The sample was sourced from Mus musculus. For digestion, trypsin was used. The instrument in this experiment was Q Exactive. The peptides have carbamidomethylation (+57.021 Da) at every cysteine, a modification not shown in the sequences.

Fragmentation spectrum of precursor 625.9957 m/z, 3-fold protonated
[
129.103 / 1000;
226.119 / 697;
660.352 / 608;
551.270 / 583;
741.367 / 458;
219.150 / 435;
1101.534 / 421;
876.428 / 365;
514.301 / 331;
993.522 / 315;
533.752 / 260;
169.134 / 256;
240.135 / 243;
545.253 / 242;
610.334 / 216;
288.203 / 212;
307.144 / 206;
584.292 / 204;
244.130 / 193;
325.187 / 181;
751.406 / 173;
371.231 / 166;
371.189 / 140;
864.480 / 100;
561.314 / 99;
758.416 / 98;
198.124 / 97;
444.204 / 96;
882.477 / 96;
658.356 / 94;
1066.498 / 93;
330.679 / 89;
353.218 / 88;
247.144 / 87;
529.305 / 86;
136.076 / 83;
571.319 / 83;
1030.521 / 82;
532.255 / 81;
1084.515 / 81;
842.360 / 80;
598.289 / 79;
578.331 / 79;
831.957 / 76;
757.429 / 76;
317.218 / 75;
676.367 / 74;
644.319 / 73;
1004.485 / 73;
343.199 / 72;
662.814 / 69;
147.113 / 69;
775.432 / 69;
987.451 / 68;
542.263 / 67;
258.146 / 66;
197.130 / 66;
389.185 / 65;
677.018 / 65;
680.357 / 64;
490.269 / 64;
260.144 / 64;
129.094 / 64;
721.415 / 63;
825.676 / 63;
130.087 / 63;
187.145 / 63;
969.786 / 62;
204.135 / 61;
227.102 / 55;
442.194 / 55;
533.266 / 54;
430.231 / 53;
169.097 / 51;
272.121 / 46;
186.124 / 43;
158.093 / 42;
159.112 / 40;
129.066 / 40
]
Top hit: FVDKVSVPQTDMRPEK (0.99)
Theoretical neutral mass: 1874.9560 Da
Error: +4.9 ppm
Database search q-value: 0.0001
From protein: Integrin beta-4 (Itgb4, A2A863)
Species: Mus musculus
Neutral mass: 1874.965 Da
Residues whose order the peaks leave open: F1-V2, D3-K4, T10-D11, R13-E15
Matched peaks: 147.113 [y1]; 529.305 [y4]; 660.352 [y5]; 330.679 [y5(2+)]; 876.428 [y7]; 1004.485 [y8]; 1101.534 [y9]; 551.270 [y9(2+)]; 644.319 [y11(2+)]; 247.144 [b2]; 490.269 [b4]; 676.367 [b6]; 775.432 [b7]; 129.103 [y1-H2O]; 130.087 [y1-NH3]; 258.146 [y2-H2O]; 987.451 [y8-NH3]; 1084.515 [y9-NH3]; 542.263 [y9-H2O(2+)]; 571.319 [b5-H2O]; 658.356 [b6-H2O]; 757.429 [b7-H2O]; 758.416 [b7-NH3]; 219.150 [a2]; 325.187 [internal VPQ]; 343.199 [internal VDK]; 430.231 [internal DKVS]; 442.194 [internal PQTD]